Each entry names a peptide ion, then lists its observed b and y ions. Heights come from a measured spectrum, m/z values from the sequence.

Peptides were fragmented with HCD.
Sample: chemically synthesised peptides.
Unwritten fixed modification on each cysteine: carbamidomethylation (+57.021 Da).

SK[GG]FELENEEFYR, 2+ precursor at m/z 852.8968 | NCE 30
	175.119   9 (y1)
	330.177   25 (b2)
	338.182   8 (y2)
	429.193   2 (y6++)
	477.246   20 (b3)
	485.251   11 (y3)
	606.288   8 (b4)
	614.293   11 (y4)
	719.372   5 (b5)
	743.336   9 (y5)
	809.381   5 (y11++)
	848.415   6 (b6)
	857.379   31 (y6)
	986.421   44 (y7)
	1091.500   1 (b8)
	1099.505   45 (y8)
	1228.548   45 (y9)
	1375.616   100 (y10)

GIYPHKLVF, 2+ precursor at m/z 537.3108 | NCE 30
	166.086   76 (y1)
	171.113   39 (b2)
	265.155   17 (y2)
	322.200   32 (y5++)
	334.176   19 (b3)
	370.726   80 (y6++)
	405.237   20 (b7++)
	452.258   67 (y7++)
	454.771   20 (b8++)
	506.334   24 (y4)
	568.288   2 (b5)
	643.393   25 (y5)
	696.383   16 (b6)
	740.445   100 (y6)
	809.467   33 (b7)
	903.509   22 (y7)
	908.535   12 (b8)

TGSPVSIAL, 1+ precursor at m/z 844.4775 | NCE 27
	203.139   16 (y2)
	246.108   16 (b3)
	343.161   19 (b4)
	403.255   11 (y4)
	442.230   96 (b5)
	529.262   70 (b6)
	599.376   100 (y6)
	642.346   89 (b7)
	686.408   16 (y7)
	713.383   60 (b8)

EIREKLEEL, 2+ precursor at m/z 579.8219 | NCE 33
	132.102   30 (y1)
	243.134   100 (b2)
	261.145   10 (y2)
	328.690   1 (b5++)
	385.232   17 (b6++)
	390.187   4 (y3)
	399.235   13 (b3)
	449.753   37 (b7++)
	458.759   8 (y7++)
	503.271   1 (y4)
	514.275   54 (b8++)
	515.301   25 (y8++)
	528.278   15 (b4)
	631.366   2 (y5)
	656.373   48 (b5)
	760.409   2 (y6)
	769.457   38 (b6)
	898.499   53 (b7)
	916.510   8 (y7)
	1027.542   11 (b8)

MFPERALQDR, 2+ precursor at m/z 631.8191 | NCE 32
	175.119   100 (y1)
	279.116   13 (b2)
	290.146   5 (y2)
	379.717   23 (y6++)
	492.765   33 (y8++)
	531.289   3 (y4)
	566.299   8 (y9++)
	602.326   14 (y5)
	845.434   3 (b7)
	973.492   4 (b8)
	984.522   3 (y8)
	1088.519   51 (b9)

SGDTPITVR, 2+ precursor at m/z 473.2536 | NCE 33
	145.061   19 (b2)
	175.119   8 (y1)
	260.088   26 (b3)
	274.187   3 (y2)
	293.190   22 (y5++)
	343.713   4 (y6++)
	361.135   14 (b4)
	375.235   15 (y3)
	488.319   13 (y4)
	585.372   100 (y5)
	686.420   14 (y6)
	801.446   10 (y7)
	858.468   3 (y8)

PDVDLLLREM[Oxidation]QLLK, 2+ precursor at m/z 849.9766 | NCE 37
	147.113   41 (y1)
	213.087   100 (b2)
	260.197   27 (y2)
	312.155   26 (b3)
	373.281   5 (y3)
	427.182   59 (b4)
	526.293   7 (b9++)
	540.266   21 (b5)
	599.810   13 (b10++)
	653.350   7 (b6)
	663.840   10 (b11++)
	766.435   6 (b7)
	922.536   14 (b8)
	1046.603   5 (y8)
	1051.578   14 (b9)
	1198.614   8 (b10)
	1326.672   9 (b11)
	1439.756   6 (b12)

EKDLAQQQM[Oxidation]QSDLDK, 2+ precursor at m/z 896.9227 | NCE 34
	147.113   56 (y1)
	258.145   31 (b2)
	262.140   92 (y2)
	373.172   100 (b3)
	375.224   73 (y3)
	486.256   22 (b4)
	490.251   42 (y4)
	557.293   23 (b5)
	577.283   56 (y5)
	685.352   22 (b6)
	705.341   36 (y6)
	813.410   18 (b7)
	832.401   16 (y14++)
	852.377   44 (y7)
	941.469   14 (b8)
	980.435   27 (y8)
	1088.504   5 (b9)
	1108.494   45 (y9)
	1236.552   39 (y10)
	1307.590   53 (y11)
	1418.622   5 (b12)
	1420.674   13 (y12)
	1535.701   14 (y13)

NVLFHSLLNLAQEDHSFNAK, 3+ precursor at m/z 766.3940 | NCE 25
	214.119   50 (b2)
	327.203   25 (b3)
	843.926   50 (y15++)
	912.455   100 (y16++)
	985.990   100 (y17++)
	1042.532   75 (y18++)
	1075.480   25 (y9)

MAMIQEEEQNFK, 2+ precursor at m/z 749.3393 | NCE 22
	147.113   17 (y1)
	203.085   29 (b2)
	294.181   8 (y2)
	334.125   71 (b3)
	408.224   12 (y3)
	447.209   38 (b4)
	526.238   12 (y8++)
	536.283   12 (y4)
	575.268   17 (b5)
	582.780   12 (y9++)
	648.300   33 (y10++)
	665.325   12 (y5)
	683.819   8 (y11++)
	704.311   8 (b6)
	794.368   21 (y6)
	923.411   54 (y7)
	1051.469   100 (y8)
	1164.553   38 (y9)
	1204.497   4 (b10)
	1295.594   12 (y10)

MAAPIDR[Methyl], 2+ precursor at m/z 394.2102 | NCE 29
	189.135   30 (y1)
	203.085   60 (b2)
	257.653   58 (y4++)
	274.122   17 (b3)
	293.171   6 (y5++)
	304.162   8 (y2)
	417.246   21 (y3)
	514.298   100 (y4)
	585.336   59 (y5)
	656.373   55 (y6)

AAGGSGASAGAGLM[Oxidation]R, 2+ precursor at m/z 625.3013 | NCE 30
	143.081   22 (b2)
	200.103   9 (b3)
	257.124   12 (b4)
	344.156   11 (b5)
	389.697   3 (y8++)
	401.178   14 (b6)
	425.216   1 (y9++)
	453.727   2 (y10++)
	472.215   12 (b7)
	497.243   7 (y11++)
	525.753   6 (y12++)
	554.264   19 (y13++)
	559.247   6 (b8)
	563.297   20 (y5)
	589.783   12 (y14++)
	620.318   96 (y6)
	630.284   5 (b9)
	687.306   2 (b10)
	691.356   62 (y7)
	778.388   100 (y8)
	849.425   26 (y9)
	906.446   55 (y10)
	993.478   20 (y11)
	1050.500   10 (y12)
	1107.521   23 (y13)

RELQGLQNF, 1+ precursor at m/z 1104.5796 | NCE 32
	286.151   37 (b2)
	399.235   26 (b3)
	408.188   13 (y3)
	527.294   39 (b4)
	584.315   23 (b5)
	697.399   33 (b6)
	706.352   11 (y6)
	825.458   55 (b7)
	939.501   100 (b8)

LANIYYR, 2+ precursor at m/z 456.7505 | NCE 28
	175.119   5 (y1)
	185.128   45 (b2)
	299.171   29 (b3)
	338.182   12 (y2)
	364.690   6 (y5++)
	400.208   1 (y6++)
	412.255   4 (b4)
	501.246   65 (y3)
	614.330   26 (y4)
	728.373   100 (y5)
	799.410   41 (y6)